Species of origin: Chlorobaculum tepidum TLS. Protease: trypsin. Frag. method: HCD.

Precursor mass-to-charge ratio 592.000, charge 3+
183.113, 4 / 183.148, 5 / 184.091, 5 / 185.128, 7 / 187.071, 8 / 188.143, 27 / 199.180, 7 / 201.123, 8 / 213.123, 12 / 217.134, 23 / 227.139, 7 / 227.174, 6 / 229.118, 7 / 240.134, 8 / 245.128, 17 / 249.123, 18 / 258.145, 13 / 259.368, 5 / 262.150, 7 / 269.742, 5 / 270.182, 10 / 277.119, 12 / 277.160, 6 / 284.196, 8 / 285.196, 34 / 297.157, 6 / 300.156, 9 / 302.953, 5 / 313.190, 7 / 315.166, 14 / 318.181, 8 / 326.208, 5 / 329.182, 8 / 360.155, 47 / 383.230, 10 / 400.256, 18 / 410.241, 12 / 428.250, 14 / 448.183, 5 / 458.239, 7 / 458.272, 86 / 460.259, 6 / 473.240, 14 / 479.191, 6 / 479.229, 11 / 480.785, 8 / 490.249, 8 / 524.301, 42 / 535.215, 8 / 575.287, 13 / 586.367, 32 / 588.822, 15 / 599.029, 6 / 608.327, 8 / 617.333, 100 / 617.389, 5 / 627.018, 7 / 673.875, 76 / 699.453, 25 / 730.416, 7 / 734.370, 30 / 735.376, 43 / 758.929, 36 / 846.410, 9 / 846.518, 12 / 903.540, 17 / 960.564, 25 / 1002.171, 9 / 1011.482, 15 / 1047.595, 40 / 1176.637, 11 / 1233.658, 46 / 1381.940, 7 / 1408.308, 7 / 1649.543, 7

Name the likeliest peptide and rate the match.
TGVGLIGESGGFLKPVSR
Certainty: 0.99
Other candidates: nothing close

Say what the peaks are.
617.333: y12(2+)
458.272: y4
673.875: y13(2+)
1233.658: y12
524.301: y10(2+)
1047.595: y10
758.929: y15(2+)
586.367: y5
699.453: y6
960.564: y9
400.256: a5
903.540: y8
588.822: y11(2+)
315.166: b4
428.250: b5
258.145: b3
410.241: b5-18
846.518: y7
1176.637: y11
270.182: int VGL
300.156: int IGE
318.181: int GFL
480.785: y9(2+)
608.327: y12-18(2+)
284.196: int GLI
187.071: int GE
240.134: b3-18
199.180: int LI-28
730.416: y14(2+)
262.150: y2
297.157: b4-18
227.174: int LI